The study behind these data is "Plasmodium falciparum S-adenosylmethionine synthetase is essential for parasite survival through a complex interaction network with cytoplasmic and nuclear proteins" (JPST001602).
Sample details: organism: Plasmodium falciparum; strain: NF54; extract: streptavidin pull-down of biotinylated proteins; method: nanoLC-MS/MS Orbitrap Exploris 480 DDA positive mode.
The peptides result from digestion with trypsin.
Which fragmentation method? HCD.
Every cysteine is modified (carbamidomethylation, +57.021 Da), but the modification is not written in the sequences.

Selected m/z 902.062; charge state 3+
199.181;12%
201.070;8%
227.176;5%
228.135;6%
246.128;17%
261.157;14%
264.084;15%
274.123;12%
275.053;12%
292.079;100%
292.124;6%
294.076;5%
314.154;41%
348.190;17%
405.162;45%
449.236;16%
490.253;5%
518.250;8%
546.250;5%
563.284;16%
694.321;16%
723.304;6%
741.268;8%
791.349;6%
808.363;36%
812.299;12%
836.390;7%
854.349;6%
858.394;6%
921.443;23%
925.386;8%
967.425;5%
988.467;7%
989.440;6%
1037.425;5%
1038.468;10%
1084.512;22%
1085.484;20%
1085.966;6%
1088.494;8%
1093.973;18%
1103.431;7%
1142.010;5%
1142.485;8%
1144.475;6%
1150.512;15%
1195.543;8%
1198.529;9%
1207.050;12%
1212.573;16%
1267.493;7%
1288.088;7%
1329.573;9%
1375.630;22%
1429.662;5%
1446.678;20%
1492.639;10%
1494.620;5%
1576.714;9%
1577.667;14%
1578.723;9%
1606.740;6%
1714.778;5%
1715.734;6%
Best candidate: MCLINNDEHMAYQYLNMNTSNK [0.99]
Explained intensity: 64%; Backbone bonds with an ion: 15 of 21; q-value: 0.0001; Residues the ladder does not order: M1-C2, N5-E8, H9-M10, N21-K22
Peak labels: 261.157 [y2] | 348.190 [y3] | 449.236 [y4] | 563.284 [y5] | 694.321 [y6] | 808.363 [y7] | 921.443 [y8] | 1084.512 [y9] | 1212.573 [y10] | 1375.630 [y11] | 1446.678 [y12] | 1714.778 [y14] | 1093.973 [y18^2+] | 1150.512 [y19^2+] | 1207.050 [y20^2+] | 292.079 [b2] | 405.162 [b3] | 518.250 [b4] | 546.250 [y5-NH3] | 791.349 [y7-NH3] | 1195.543 [y10-NH3] | 1429.662 [y12-NH3] | 1142.010 [y19-NH3^2+] | 1198.529 [y20-NH3^2+] | 264.084 [a2] | 490.253 [a4] | 199.181 [int(LI-CO)] | 227.176 [int(LI)] | 228.135 [int(IN)] | 246.128 [int(CL-CO)] | 274.123 [int(CL)]